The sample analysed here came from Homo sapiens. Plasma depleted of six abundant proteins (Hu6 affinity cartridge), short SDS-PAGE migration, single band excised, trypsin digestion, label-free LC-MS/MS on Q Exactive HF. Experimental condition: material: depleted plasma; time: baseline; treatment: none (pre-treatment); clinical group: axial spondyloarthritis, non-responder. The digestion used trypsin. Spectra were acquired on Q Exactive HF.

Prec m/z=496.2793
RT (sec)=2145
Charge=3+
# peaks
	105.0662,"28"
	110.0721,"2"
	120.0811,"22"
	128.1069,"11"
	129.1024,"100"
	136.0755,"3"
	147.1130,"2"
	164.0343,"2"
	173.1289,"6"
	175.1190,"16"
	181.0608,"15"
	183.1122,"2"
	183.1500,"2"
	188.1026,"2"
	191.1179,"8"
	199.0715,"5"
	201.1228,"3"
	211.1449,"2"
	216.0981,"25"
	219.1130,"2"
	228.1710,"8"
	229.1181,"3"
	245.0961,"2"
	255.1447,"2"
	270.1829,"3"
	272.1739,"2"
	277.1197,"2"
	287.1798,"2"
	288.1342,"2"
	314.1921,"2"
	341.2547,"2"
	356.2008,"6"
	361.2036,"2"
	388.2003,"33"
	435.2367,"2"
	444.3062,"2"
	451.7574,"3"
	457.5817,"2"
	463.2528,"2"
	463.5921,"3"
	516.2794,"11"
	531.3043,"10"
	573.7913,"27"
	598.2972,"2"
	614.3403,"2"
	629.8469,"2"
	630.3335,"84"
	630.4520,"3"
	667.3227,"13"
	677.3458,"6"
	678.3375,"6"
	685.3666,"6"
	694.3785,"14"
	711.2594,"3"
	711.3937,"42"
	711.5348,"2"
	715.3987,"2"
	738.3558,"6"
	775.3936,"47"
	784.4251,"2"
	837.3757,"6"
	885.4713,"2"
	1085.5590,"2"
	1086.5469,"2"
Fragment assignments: 175.12 y1+ +R | 444.31 y3+ +LR | 287.18 y4++ +E | 451.76 y7++ +TVE | 516.28 y8++ +Q[Deamidated] | 573.79 y9++ +D | 630.33 y10++ +I | 694.38 y11++ +K | 228.17 b2+ +VK | 341.25 b3+ +I | 314.19 y2-NH3+ | 685.37 y5-NH3+ | 784.43 y6-NH3+ | 885.47 y7-NH3+ | 211.14 b2-NH3+
Ranking:
1) VKIDQ[Deamidated]TVEELRR | 99%
Molecular formula: C63H111N19O22 | Precursor mass error: +0.6 ppm | Explained intensity: 28% | Source protein: Apolipoprotein A-IV (APOA4, P06727) | Protein positions: 210-221 | Observed mass: 1485.816 Da | Residues the ladder does not order: T6-E8, L10-R11